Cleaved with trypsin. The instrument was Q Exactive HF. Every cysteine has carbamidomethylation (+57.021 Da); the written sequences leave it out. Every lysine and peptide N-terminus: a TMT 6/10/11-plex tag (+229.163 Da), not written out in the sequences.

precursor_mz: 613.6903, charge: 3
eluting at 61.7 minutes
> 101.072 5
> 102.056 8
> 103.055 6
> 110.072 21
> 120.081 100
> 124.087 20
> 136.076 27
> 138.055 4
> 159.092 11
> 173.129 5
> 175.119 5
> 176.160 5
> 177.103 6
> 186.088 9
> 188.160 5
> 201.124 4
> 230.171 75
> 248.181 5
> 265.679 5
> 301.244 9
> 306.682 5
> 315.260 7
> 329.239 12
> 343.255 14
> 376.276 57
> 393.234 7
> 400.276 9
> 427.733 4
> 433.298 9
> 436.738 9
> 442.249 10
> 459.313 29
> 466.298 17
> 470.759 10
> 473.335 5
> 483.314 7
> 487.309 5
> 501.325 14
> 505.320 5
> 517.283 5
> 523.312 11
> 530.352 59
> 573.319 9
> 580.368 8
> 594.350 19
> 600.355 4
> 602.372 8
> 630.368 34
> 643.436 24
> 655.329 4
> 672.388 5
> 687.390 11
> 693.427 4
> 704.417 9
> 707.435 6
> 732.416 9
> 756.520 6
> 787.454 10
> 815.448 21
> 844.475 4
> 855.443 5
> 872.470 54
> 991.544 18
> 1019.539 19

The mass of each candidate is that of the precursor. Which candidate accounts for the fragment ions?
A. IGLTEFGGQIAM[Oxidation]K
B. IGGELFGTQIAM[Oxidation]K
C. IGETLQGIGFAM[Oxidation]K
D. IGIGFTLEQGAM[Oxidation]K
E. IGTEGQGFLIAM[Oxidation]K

IGTEGQGFLIAM[Oxidation]K, option E.

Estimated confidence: 99%
Assignments: imm. F 120.081 | intact tag 230.171 | y3-CH4SO 530.352 | y1 376.276 | b7 872.470 | b4 630.368 | y2-CH4SO 459.313 | y4-CH4SO 643.436 | b6 815.448 | b8 1019.539 | y3 594.350 | a8 991.544 | b1 343.255 | b3 501.325 | b5 687.390 | y2 523.312 | a6 787.454 | b2 400.276 | int GQ 186.088 | a4 602.372 | imm. E 102.056 | b3-H2O 483.314 | a1 315.260 | y4 707.435 | y5-CH4SO 756.520 | imm. Q 101.072 | b7-NH3 855.443 | a7 844.475